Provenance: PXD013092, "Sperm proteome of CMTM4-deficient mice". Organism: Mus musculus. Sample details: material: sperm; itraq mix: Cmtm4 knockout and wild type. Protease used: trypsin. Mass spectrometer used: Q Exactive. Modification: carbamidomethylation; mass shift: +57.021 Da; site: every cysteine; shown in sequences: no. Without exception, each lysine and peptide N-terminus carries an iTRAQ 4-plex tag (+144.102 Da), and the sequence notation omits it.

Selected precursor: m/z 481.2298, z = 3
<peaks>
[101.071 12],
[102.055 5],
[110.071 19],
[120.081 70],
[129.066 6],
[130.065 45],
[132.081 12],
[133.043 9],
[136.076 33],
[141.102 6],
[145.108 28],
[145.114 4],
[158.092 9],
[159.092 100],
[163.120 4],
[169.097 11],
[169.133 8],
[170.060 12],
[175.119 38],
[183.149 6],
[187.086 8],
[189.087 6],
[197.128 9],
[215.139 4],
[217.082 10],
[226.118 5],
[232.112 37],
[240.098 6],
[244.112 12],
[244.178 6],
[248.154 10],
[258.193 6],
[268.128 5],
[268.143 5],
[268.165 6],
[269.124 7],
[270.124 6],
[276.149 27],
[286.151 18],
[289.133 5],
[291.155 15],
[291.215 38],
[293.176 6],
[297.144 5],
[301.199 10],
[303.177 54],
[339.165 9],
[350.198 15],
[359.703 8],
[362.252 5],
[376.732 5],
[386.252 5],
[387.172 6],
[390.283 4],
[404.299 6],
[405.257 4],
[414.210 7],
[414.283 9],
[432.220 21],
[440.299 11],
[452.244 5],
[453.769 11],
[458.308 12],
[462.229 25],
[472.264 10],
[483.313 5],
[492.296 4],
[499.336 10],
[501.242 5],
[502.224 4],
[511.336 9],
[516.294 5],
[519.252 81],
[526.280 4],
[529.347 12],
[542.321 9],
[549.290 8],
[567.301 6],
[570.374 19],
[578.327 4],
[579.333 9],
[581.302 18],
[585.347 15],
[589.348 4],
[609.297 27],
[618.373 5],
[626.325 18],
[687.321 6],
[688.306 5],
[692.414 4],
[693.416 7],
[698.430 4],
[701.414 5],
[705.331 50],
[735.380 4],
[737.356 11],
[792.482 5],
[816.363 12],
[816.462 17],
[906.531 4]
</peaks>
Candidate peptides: {"MWFQWSEQR": "confident"}
Elemental formula: C64[13C]3H92N17[15N]O16S; Calculated monoisotopic mass: 1440.6730 Da; Share of listed intensity explained: 48%; Bonds covered: 8 of 8; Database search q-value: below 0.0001; Species: Mus musculus; Precursor neutral mass: 1440.668 Da; Order not shown by the fragments: none
Matched peaks: 159.092 (imm W); 519.252 (y4); 120.081 (imm F); 303.177 (y2); 705.331 (y5); 175.119 (y1); 145.108 (cleaved tag); 276.149 (b1); 609.297 (b3); 462.229 (b2); 432.220 (y3); 581.302 (a3); 286.151 (y2-17); 816.363 (y6-17); 101.071 (imm Q); 737.356 (b4); 248.154 (a1); 217.082 (int. SE); 158.092 (y1-17); 414.210 (y3-18); 687.321 (y5-18); 189.087 (int. SE-28); 102.055 (imm E); 688.306 (y5-17); 501.242 (y4-18); 502.224 (y4-17)